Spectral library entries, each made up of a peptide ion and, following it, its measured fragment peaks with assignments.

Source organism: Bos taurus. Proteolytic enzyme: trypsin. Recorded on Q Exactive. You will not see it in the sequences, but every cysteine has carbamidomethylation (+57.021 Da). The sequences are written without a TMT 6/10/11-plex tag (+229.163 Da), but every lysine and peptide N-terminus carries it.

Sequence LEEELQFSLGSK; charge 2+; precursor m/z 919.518
> 101.071|3.4 = imm(Q)
> 110.072|16.0
> 120.081|21.0 = imm(F)
> 136.076|7.2
> 158.136|2.3
> 159.092|4.3
> 159.133|3.1
> 173.149|4.2
> 175.119|5.0
> 175.156|4.0
> 176.160|7.7
> 181.097|3.4
> 186.153|3.8
> 188.159|10.1
> 201.123|2.5 = int(SL)
> 229.167|3.5
> 230.170|100.0 = cleaved tag
> 242.150|2.4 = int(LQ)
> 248.181|16.2
> 265.679|3.9
> 307.689|3.1
> 315.259|13.2 = a_1
> 331.217|3.3
> 343.254|17.8 = b_1
> 364.711|2.5
> 376.275|22.3 = y_1
> 378.709|4.1
> 444.301|4.2 = a_2
> 463.307|8.9 = y_2
> 472.297|17.2 = b_2
> 473.332|7.3
> 520.329|24.9 = y_3
> 530.353|2.4
> 573.343|5.8 = a_3
> 591.371|2.8
> 601.340|13.5 = b_3
> 628.885|6.3
> 633.412|9.4 = y_4
> 702.384|8.4 = a_4
> 720.444|15.7 = y_5
> 729.387|2.7
> 730.381|26.5 = b_4
> 815.471|4.1 = a_5
> 818.446|3.9
> 843.466|16.7 = b_5
> 860.497|2.8
> 867.514|13.8 = y_6
> 910.513|7.7 = precursor-H2O++
> 943.526|4.3 = a_6
> 971.523|20.7 = b_6
> 978.552|2.7 = y_7-NH3
> 995.573|7.7 = y_7
> 1108.653|5.9 = y_8
> 1118.597|8.3 = b_7
> 1187.620|3.5 = b_8-H2O
> 1205.625|7.6 = b_8
> 1237.703|3.9 = y_9
> 1300.688|3.5 = b_9-H2O
> 1318.726|2.7
> 1366.747|3.9 = y_10
> 1495.792|3.5 = y_11
> 1608.874|2.3
> 1679.921|3.0
> 1680.905|8.0
Match probability: 99%

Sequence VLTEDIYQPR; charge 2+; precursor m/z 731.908
> 101.071|12.3 = imm(Q)
> 110.072|4.9
> 112.087|6.8 = imm(R-NH3)
> 115.087|8.3
> 116.071|2.7
> 120.081|4.3
> 136.076|46.0 = imm(Y)
> 140.082|7.8
> 157.109|2.7 = y_1-H2O
> 158.093|11.4 = y_1-NH3
> 173.149|2.8
> 175.119|14.0 = y_1
> 175.156|3.2
> 176.160|8.2
> 181.097|7.3
> 188.159|11.7
> 208.108|3.4
> 212.139|3.4
> 215.138|3.1 = int(LT)
> 229.168|3.7
> 230.170|100.0 = cleaved tag
> 245.076|2.8 = int(ED)
> 248.180|6.1
> 255.145|44.4 = y_2-NH3
> 272.171|29.5 = y_2
> 292.129|7.4 = int(YQ)
> 301.243|36.4 = a_1
> 329.238|45.4 = b_1
> 346.124|8.6 = int(TED)
> 365.194|5.2
> 366.176|6.0
> 376.276|4.1
> 383.205|2.9 = y_3-NH3
> 400.228|5.0 = y_3
> 414.324|2.5 = a_2
> 442.322|19.1 = b_2
> 459.208|9.6 = int(LTED)
> 529.240|2.8
> 543.373|7.2 = b_3
> 563.290|6.2 = y_4
> 644.416|3.1 = a_4
> 672.410|7.8 = b_4
> 676.377|54.4 = y_5
> 709.896|3.7
> 722.899|2.9 = precursor-H2O++
> 743.401|3.3
> 786.432|3.7
> 787.439|67.3 = b_5
> 791.399|9.0 = y_6
> 872.527|3.0 = a_6
> 900.521|23.5 = b_6
> 920.443|5.7 = y_7
> 1021.493|12.8 = y_8
> 1063.587|10.0 = b_7
> 1134.581|24.4 = y_9
> 1191.636|4.2 = b_8
> 1192.638|4.2 = b_8 isotope
> 1233.638|5.7
> 1287.671|5.3
> 1288.662|6.7
> 1289.644|2.7
> 1304.683|12.0
> 1305.685|44.5
> 1308.689|9.4
Match probability: 99%

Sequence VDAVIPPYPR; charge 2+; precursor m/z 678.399
> 101.071|6.0
> 102.055|10.0
> 110.072|43.7
> 112.087|4.2 = imm(R-NH3)
> 113.108|7.5
> 115.087|5.5
> 119.049|3.7
> 120.081|43.8
> 133.043|9.6
> 136.076|41.7 = imm(Y)
> 141.102|12.0
> 157.097|3.7
> 157.134|5.0
> 158.092|4.5 = y_1-NH3
> 159.091|7.6
> 169.097|13.7
> 169.134|5.5
> 175.119|15.2 = y_1
> 175.156|7.2
> 185.091|4.1
> 186.124|6.2
> 188.160|9.7
> 197.129|3.8
> 230.170|100.0 = cleaved tag
> 235.120|4.4
> 248.180|37.7
> 255.145|11.1 = y_2-NH3
> 272.171|5.8 = y_2
> 294.669|10.7
> 301.243|8.0 = a_1
> 315.259|3.8
> 329.238|6.4 = b_1
> 343.253|5.7
> 358.177|5.8 = int(PPY)
> 359.191|3.8
> 376.275|28.4
> 386.260|3.7
> 394.711|4.3
> 402.218|5.4
> 439.779|7.2
> 444.264|11.7 = b_2
> 453.776|9.8
> 460.223|6.7
> 473.333|4.9
> 475.218|5.8
> 486.751|6.8
> 489.360|4.7
> 515.305|9.6 = b_3
> 522.286|4.7
> 532.818|25.2
> 536.285|8.6
> 546.815|22.0
> 582.353|8.8
> 596.351|12.1
> 609.818|7.4
> 612.313|7.7 = y_5-NH3
> 614.371|16.9 = b_4
> 629.339|11.3 = y_5
> 666.363|4.1
> 727.455|15.2 = b_5
> 912.530|8.6 = y_8
> 1027.555|4.9 = y_9
> 1045.569|3.8
> 1198.663|9.2
Match probability: 99%